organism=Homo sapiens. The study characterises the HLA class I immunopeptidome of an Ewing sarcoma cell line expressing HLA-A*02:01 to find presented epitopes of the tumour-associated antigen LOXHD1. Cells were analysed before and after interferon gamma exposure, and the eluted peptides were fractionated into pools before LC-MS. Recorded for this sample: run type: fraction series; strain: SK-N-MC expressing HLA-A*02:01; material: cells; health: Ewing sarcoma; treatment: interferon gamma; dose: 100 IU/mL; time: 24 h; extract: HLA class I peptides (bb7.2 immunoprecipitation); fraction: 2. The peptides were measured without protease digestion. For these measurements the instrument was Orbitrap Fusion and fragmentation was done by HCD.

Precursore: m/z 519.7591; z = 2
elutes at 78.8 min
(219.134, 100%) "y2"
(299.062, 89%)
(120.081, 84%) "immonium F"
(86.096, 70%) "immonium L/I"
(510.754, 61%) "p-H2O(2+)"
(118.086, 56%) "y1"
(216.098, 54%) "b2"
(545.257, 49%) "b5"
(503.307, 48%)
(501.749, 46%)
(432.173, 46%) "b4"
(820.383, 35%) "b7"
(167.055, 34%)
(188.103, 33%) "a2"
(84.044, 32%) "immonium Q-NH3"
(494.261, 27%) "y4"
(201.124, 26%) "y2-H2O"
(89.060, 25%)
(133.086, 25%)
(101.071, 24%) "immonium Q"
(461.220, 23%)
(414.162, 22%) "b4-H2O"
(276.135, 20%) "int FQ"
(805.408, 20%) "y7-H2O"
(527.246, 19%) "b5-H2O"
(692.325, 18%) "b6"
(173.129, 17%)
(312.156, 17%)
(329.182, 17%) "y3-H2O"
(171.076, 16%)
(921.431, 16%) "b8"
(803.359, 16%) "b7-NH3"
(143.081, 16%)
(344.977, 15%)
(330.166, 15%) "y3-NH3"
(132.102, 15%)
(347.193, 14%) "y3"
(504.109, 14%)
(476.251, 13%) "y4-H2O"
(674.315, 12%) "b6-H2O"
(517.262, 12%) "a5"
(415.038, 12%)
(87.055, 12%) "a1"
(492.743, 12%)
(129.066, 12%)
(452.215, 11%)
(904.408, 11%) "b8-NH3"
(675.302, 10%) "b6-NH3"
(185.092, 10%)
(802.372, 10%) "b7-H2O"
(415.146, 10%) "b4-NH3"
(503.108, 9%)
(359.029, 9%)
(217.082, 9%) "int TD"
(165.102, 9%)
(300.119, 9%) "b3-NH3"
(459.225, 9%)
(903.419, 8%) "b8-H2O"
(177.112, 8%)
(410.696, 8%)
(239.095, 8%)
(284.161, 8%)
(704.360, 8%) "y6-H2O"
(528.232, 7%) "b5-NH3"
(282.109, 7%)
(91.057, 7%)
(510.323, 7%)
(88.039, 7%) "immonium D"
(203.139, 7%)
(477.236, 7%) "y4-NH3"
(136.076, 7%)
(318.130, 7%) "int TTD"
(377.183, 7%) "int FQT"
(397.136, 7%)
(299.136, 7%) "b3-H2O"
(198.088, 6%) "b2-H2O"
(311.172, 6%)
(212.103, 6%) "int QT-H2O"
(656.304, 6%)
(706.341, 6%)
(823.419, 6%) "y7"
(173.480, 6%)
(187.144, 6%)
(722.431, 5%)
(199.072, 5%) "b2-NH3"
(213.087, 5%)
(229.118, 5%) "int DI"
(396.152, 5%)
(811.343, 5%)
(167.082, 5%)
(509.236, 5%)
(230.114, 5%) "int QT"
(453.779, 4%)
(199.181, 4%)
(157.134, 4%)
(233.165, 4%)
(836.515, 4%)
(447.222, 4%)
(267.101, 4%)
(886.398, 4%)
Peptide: NTTDIFQTV
Chance of being right: 0.99
Precursor error: +0.7 ppm
Explained intensity: 62%
Cleavages seen: 6 of 8
Species: Homo sapiens
Observed mass: 1037.504 Da
Order taken from the database: N1-T2, T3-D4